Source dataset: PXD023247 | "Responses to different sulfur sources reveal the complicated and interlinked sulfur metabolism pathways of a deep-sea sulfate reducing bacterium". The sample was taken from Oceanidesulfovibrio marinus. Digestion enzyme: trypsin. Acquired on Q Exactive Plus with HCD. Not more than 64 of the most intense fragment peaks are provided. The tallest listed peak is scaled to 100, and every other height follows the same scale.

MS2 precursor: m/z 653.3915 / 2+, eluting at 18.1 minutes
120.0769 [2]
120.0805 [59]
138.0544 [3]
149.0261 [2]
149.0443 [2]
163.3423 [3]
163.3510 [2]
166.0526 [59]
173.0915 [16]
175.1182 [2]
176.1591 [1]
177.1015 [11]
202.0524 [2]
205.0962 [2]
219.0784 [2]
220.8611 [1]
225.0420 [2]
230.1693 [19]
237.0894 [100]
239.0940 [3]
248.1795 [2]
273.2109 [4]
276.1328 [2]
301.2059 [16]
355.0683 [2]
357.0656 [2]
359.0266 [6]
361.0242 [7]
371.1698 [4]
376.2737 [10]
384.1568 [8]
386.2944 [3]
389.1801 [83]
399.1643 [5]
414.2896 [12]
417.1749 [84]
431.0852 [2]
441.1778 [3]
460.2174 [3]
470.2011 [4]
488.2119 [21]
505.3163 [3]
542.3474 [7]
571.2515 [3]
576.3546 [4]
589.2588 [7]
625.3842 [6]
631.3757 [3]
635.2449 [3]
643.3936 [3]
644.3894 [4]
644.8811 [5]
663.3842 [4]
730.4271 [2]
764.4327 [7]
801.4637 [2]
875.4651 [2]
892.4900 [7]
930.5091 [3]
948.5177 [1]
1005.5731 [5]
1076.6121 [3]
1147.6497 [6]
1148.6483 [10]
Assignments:
| m/z | ion |
|---|---|
| 376.2737 | y1 +K(+229.16) |
| 505.3163 | y2 +E |
| 576.3546 | y3 +A |
| 663.3842 | y4 +S |
| 764.4327 | y5 +T |
| 892.4900 | y6 +Q |
| 1005.5731 | y7 +I |
| 301.2059 | b1 +(+229.16)-A |
| 414.2896 | b2 +I |
| 542.3474 | b3 +Q |
| 643.3936 | b4 +T |
| 730.4271 | b5 +S |
| 801.4637 | b6 +A |
| 930.5091 | b7 +E |
| 875.4651 | y6-NH3 |
| 625.3842 | b4-H2O |
| 273.2109 | a1 |
| 386.2944 | a2 |
| 644.3894 | precursor-H2O^2 |
| 644.8811 | precursor-NH3^2 |
| 230.1693 | tag ion |
Candidates: {"(+229.16)-AIQTSAEK(+229.16)": "very high"}
Mods: a TMT 6/10/11-plex tag on the N-terminus and a TMT 6/10/11-plex tag on K8
Chemical formula: C51[13C]8H102N12[15N]2O18
Calculated monoisotopic mass: 1304.7706 Da
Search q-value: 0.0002
From protein: Chemotaxis protein (DQK91_12130, A0A6P1ZGZ8)
Residues: 353-360
Organism: Oceanidesulfovibrio marinus
Residues the ladder does not order: none